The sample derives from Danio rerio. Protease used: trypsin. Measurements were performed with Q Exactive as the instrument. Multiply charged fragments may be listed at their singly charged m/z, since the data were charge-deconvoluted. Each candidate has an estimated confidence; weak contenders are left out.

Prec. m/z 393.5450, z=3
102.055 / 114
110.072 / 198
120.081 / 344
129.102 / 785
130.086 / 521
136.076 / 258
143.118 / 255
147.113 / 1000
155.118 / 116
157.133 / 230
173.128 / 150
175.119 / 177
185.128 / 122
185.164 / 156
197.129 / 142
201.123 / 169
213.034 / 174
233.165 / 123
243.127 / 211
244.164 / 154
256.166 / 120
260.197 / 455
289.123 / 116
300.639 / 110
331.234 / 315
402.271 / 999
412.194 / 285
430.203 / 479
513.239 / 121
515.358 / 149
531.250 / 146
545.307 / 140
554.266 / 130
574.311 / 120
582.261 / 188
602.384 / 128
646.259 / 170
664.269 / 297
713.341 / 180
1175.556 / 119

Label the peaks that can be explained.
y1 147.113 | y2 260.197 | y3 331.234 | y4 402.271 | y5 515.358 | y6 602.384 | b4 430.203 | b5++ 289.123 | b6 664.269 | y1-H2O 129.102 | y1-NH3 130.086 | b4-H2O 412.194 | b5-CH4SO 513.239 | b6-H2O 646.259 | a1 102.055 | internal-LA-CO 157.133 | internal-SL-CO 173.128 | internal-LA 185.128 | internal-SL 201.123 | internal-LAA 256.166

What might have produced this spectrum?
ERSGM[Oxidation]SLAALK
P(correct): 99%